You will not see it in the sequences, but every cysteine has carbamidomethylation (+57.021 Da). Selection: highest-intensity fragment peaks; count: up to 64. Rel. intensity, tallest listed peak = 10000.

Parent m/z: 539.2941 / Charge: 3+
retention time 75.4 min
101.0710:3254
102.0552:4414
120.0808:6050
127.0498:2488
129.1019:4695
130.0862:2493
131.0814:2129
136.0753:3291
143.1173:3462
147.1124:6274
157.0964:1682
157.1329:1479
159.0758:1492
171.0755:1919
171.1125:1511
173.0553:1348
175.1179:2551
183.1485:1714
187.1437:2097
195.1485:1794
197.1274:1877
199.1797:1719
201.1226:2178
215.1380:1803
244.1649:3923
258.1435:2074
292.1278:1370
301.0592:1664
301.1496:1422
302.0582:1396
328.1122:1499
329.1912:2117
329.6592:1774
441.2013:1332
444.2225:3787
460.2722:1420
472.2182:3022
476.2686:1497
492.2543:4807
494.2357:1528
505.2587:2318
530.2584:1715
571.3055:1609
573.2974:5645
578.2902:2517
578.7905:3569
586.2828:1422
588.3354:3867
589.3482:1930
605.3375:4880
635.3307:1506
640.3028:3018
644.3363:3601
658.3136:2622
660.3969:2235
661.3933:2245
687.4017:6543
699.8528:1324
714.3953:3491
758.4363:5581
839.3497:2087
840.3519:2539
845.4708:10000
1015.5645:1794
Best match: VGGGSTAAGLSAVQEAIK 99%
Monoisotopic mass: 1614.8577 Da
Share of listed intensity explained: 37%
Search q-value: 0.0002
Annotation: 101.0710 = imm. Q, 102.0552 = imm. E, 129.1019 = a(2), 130.0862 = y(1)-NH3, 147.1124 = y(1), 157.0964 = b(2), 258.1435 = int. GLS, 301.1496 = int. TAAG, 441.2013 = b(6)-H2O, 460.2722 = y(4), 530.2584 = b(7), 571.3055 = y(5)-NH3, 588.3354 = y(5), 640.3028 = b(9)-H2O, 658.3136 = b(9), 687.4017 = y(6), 758.4363 = y(7), 845.4708 = y(8), 1015.5645 = y(10)

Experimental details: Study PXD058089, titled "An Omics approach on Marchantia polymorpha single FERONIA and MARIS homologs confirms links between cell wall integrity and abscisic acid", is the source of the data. Species of origin: Marchantia polymorpha. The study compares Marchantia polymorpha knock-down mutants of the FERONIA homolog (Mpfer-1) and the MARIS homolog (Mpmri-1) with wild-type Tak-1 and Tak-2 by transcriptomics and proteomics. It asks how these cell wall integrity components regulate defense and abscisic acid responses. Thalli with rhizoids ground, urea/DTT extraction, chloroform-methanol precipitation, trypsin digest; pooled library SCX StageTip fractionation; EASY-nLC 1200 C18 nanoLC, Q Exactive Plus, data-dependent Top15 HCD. Recorded for this sample: run type: fraction series; material: thallus with rhizoids; pooled conditions: Tak-1, Tak-2, Mpfer-1, Mpmri-1; extract: strong cation exchange fractionation; fraction: SCX fraction 6. Proteolysis: trypsin. Instrument: Q Exactive Plus (fragmentation by HCD).